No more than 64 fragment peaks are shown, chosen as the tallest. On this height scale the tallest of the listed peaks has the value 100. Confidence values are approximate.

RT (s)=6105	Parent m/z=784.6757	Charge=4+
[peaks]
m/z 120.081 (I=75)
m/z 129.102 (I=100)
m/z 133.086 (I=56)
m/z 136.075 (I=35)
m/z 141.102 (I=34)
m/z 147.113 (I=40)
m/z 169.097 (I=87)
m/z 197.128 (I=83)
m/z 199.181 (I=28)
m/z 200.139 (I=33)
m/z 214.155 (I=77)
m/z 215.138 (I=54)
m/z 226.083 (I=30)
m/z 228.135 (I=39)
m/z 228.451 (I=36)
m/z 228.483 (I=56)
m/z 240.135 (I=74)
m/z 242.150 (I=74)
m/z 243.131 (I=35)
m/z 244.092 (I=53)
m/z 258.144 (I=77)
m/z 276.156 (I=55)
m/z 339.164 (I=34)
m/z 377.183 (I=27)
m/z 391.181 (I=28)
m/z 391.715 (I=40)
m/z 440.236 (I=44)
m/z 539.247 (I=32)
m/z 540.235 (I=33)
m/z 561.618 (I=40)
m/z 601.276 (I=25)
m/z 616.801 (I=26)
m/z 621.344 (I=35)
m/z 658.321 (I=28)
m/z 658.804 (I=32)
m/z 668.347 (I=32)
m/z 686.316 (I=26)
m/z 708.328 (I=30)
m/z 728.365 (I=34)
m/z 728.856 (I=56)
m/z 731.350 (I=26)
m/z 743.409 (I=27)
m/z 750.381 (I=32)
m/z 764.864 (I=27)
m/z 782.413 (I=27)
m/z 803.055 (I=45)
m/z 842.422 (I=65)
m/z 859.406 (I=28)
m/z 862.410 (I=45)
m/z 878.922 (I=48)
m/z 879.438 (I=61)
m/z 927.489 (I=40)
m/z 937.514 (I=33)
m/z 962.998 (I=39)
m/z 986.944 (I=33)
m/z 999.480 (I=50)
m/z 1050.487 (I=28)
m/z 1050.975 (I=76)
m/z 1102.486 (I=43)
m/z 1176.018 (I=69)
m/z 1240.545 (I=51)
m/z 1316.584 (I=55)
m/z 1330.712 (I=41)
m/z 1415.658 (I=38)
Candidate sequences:
- LTLDLTVLLGVLQGQQQSLQQGAHSTGSSR | weak
Marked peaks: 197.13 b2-H2O | 215.14 b2 | 658.32 y13++ | 731.35 y7 | 859.41 y9 | 878.92 y17++ | 999.48 y19++

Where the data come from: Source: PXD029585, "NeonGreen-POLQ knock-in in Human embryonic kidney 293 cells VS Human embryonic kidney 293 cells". The analysed material came from Homo sapiens. Protease used: trypsin. For these measurements the instrument was Orbitrap Exploris 480 and fragmentation was done by HCD.